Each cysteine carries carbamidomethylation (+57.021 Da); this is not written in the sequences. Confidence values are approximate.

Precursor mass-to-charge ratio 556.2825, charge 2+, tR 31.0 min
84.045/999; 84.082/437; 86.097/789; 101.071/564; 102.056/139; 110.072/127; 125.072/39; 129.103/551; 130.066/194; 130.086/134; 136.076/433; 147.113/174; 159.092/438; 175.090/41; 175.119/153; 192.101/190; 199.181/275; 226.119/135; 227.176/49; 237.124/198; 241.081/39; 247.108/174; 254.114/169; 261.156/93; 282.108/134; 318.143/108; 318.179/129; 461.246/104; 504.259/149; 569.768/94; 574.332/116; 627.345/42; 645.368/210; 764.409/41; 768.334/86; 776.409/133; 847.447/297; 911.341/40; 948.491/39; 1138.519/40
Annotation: 84.045 (imm. Q-NH3), 86.097 (imm. L/I), 101.071 (imm. Q), 136.076 (imm. Y), 175.119 (y1), 237.124 (a2), 247.108 (b2-H2O), 318.143 (b3-H2O), 461.246 (y4), 574.332 (y5), 645.368 (y6), 776.409 (y7), 847.447 (y8), 948.491 (y9)
Candidate: YTAMALSQAR
Assignment confidence: 99%
Calculated monoisotopic mass: 1110.5492 Da
Precursor error: +1.1 ppm
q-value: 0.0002
Neutral mass: 1110.550 Da

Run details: The biological material was derived from Microbacterium sp. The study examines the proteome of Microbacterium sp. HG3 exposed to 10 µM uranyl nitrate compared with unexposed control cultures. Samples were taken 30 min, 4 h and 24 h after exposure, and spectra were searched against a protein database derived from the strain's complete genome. The sample: strain: HG3. Proteins were digested with trypsin. Instrument of acquisition: Q Exactive HF.